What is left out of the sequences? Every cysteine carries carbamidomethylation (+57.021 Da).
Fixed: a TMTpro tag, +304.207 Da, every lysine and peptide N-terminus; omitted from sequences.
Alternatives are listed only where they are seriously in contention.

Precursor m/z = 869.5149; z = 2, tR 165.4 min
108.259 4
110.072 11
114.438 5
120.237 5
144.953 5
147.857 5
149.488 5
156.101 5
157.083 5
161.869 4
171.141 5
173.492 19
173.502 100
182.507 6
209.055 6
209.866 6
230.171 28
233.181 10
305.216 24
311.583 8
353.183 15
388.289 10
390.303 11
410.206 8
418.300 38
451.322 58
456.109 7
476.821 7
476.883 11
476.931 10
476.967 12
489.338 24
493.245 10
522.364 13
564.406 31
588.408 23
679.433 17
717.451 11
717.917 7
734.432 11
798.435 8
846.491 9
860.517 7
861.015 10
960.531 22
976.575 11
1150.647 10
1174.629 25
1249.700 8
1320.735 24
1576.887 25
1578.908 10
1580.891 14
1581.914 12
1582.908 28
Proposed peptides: {"IAVEENVDLK": "almost certain, 99%"}
PTMs: only the fixed ones; Calculated mass: 1737.0169 Da; Matched intensity: 43%; Bond coverage: 9 of 9; Organism: Mus musculus; Cleavage: one end was not made by the enzyme; Order not shown by the fragments: none
Fragment matches: 305.22 = intact tag, 390.30 = a(1), 418.30 = b(1), 451.32 = y(1), 489.34 = b(2), 564.41 = y(2), 588.41 = b(3), 679.43 = y(3), 717.45 = b(4), 846.49 = b(5), 860.52 = precursor-H2O^2, 861.02 = precursor-NH3^2, 960.53 = b(6), 1150.65 = y(7), 1174.63 = b(8), 1249.70 = y(8), 1320.74 = y(9)

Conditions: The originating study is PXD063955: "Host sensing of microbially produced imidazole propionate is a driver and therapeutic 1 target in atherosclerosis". Origin (species): Mus musculus. Proteolytic enzyme: trypsin. Precursors were fragmented using HCD; instrument: Orbitrap Fusion.